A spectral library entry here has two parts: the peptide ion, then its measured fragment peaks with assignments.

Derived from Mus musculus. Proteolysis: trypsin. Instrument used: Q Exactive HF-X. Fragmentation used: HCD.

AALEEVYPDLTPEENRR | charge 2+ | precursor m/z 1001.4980
138.055:9%  175.119:42%[y1]  243.133:11%[LE internal]  256.166:13%[b3]
259.092:8%[EE internal]  358.162:8%[EEV internal]  372.177:14%[LEE internal]  385.207:16%[b4]
445.265:27%[y3]  485.282:11%  486.252:8%[a5]  507.770:68%[y8++]
514.250:44%[b5]  574.307:21%[y4]  585.326:14%[a6]  613.319:63%[b6]
613.809:35%[y10++]  653.300:14%  695.339:26%[y11++]  744.874:32%[y12++]
748.385:8%[a7]  776.386:46%[b7]  783.375:24%[y6-NH3]  800.400:21%[y6]
809.397:32%[y13++]  840.419:13%  874.417:10%  979.484:42%
992.488:34%[precursor-H2O++]  992.987:54%[precursor-NH3++]  1014.531:100%[y8]  1166.576:9%
1174.569:9%  1184.590:8%[b11-H2O]  1209.584:57%[y10-NH3]  1226.613:36%[y10]
1372.648:20%[y11-NH3]  1389.685:14%[y11]  1390.671:10%  1845.905:9%
Chance of being right: 0.99